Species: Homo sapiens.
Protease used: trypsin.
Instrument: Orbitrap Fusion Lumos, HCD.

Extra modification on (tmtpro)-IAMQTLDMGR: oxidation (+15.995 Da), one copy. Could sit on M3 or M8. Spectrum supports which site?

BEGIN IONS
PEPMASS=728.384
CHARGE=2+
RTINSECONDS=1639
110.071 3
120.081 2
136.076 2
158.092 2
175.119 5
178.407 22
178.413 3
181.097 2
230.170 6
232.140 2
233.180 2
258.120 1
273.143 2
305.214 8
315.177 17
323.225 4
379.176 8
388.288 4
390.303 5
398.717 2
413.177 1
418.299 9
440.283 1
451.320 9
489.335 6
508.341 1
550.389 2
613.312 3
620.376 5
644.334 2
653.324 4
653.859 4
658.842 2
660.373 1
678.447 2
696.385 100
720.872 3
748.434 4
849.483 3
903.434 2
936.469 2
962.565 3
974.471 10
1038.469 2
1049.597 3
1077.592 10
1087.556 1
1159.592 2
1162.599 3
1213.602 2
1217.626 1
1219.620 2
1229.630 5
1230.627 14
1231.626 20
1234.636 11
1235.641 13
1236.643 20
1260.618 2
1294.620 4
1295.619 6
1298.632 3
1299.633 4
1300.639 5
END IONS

The residue carrying it is M8: (tmtpro)-IAMQTLDM(ox)GR. Putting the modification on M8 matches y3+ at 379.176, b3+ at 620.376 and b7+ at 1077.592; putting it on M3 does not.

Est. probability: 0.99
Peak identities: p-CH4SO++ 696.385 | y3-CH4SO+ 315.177 | y9-CH4SO+ 974.471 | b7+ 1077.592 | b1+ 418.299 | y3+ 379.176 | cleaved tag 305.214 | b2+ 489.335 | a1+ 390.303 | y1+ 175.119 | b3+ 620.376 | b4+ 748.434 | b5+ 849.483 | a7+ 1049.597 | b6+ 962.565 | y9+ 1038.469 | y8-CH4SO+ 903.434 | y2+ 232.140 | y6-CH4SO+ 644.334 | y1-NH3+ 158.092